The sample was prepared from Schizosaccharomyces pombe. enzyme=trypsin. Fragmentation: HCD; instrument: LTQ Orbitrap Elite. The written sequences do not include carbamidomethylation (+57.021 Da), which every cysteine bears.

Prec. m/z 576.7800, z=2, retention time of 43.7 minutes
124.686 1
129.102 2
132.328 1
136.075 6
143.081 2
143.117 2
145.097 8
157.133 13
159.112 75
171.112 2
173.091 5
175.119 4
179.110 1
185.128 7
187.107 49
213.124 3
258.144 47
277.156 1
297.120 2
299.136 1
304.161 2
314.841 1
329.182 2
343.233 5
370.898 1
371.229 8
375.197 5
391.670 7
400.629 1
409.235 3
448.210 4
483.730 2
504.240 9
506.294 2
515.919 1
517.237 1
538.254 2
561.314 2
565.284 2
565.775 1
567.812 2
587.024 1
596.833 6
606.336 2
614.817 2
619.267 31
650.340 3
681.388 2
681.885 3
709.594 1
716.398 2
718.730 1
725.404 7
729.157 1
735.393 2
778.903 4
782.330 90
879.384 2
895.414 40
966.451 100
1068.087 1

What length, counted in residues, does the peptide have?
Its length is 10 residues.

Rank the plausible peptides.
- SVALYDEAER (99%)

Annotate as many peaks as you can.
136.075: imm(Y), 143.117: int. VA-CO, 157.133: int. AL-CO, 159.112: a2, 171.112: int. VA, 175.119: y1, 185.128: int. AL, 187.107: b2, 258.144: b3, 277.156: int. LY, 304.161: y2, 343.233: a4, 371.229: b4, 375.197: y3, 391.670: y6++, 448.210: y7++, 483.730: y8++, 504.240: y4, 619.267: y5, 782.330: y6, 895.414: y7, 966.451: y8

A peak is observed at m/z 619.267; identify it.
The identity of the m/z 619.267 peak is y5: the last 5 residues (DEAER), charge 1+.

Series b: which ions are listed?
b2, b3 and b4.

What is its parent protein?
Pre-mRNA-splicing factor syf2 (syf2, O59733), residues 143 to 152.